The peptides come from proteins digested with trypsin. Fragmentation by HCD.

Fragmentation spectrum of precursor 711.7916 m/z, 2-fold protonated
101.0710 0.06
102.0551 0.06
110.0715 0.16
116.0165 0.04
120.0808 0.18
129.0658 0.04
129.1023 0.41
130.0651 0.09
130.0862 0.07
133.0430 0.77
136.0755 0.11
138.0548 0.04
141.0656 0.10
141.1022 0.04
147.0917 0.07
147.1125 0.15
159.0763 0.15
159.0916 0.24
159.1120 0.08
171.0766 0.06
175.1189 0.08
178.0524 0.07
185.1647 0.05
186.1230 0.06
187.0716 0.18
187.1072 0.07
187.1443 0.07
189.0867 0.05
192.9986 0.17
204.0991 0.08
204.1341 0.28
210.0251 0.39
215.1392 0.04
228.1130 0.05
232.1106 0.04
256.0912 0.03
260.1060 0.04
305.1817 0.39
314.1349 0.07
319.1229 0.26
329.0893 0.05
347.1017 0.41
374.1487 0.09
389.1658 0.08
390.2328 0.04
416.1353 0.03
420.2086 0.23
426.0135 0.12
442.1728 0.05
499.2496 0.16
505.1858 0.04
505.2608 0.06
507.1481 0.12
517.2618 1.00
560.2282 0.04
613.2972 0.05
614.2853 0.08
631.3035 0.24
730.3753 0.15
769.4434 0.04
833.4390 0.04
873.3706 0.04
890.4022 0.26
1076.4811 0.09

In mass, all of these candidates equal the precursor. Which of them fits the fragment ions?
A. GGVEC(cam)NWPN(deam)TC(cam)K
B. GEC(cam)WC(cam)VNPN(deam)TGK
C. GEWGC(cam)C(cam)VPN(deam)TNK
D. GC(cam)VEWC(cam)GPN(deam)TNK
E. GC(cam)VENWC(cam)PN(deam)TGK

Candidate B: GEC(cam)WC(cam)VNPN(deam)TGK. Compare the matched b and y ions: 1 for A, 11 for B, 2 for C, 2 for D and 5 for E.

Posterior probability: 0.99
Assignments: 517.2618 [y5]; 133.0430 [immonium C(cam)]; 129.1023 [y1-H2O]; 347.1017 [b3]; 305.1817 [y3]; 204.1341 [y2]; 890.4022 [y8]; 159.0916 [immonium W]; 631.3035 [y6]; 420.2086 [y4]; 187.0716 [b2]; 499.2496 [y5-H2O]; 147.1125 [y1]; 159.0763 [a2]; 730.3753 [y7]; 507.1481 [int C(cam)WC(cam)]; 1076.4811 [y9]; 374.1487 [int C(cam)VN]; 187.1072 [y2-NH3]; 130.0862 [y1-NH3]; 314.1349 [int PN(deam)T]; 186.1230 [y2-H2O]; 102.0551 [immonium E]; 613.2972 [y6-H2O]; 329.0893 [b3-H2O]; 232.1106 [int C(cam)V-CO]; 873.3706 [y8-NH3]; 560.2282 [int WC(cam)VN]; 260.1060 [int C(cam)V]